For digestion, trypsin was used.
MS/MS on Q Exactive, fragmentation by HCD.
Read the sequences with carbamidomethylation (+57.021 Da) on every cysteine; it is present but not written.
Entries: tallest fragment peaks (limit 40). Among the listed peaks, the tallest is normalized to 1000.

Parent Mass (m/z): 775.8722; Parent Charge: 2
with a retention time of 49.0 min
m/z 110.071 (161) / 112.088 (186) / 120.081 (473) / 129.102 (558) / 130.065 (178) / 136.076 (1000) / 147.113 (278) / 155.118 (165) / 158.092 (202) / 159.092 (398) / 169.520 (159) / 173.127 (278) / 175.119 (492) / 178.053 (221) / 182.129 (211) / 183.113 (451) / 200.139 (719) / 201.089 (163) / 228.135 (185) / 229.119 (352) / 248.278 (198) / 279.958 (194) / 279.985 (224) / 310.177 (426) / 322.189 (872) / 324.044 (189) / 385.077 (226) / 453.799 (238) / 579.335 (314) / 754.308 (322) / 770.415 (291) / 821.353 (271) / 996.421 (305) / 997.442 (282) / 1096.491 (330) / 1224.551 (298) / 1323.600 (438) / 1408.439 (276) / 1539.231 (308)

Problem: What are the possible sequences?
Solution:
  QVVEVLESDDDFR (99%)

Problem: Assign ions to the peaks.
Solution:
y2 322.189
a2 200.139
y1 175.119
imm F 120.081
y11 1323.600
b3-NH3 310.177
y6 754.308
y8 996.421
y10 1224.551
y1-NH3 158.092
imm R-NH3 112.088
b2 228.135

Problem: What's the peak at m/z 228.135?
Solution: m/z 228.135 = b2; the first 2 residues (QV), charge 1+.

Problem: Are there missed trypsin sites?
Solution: No, none.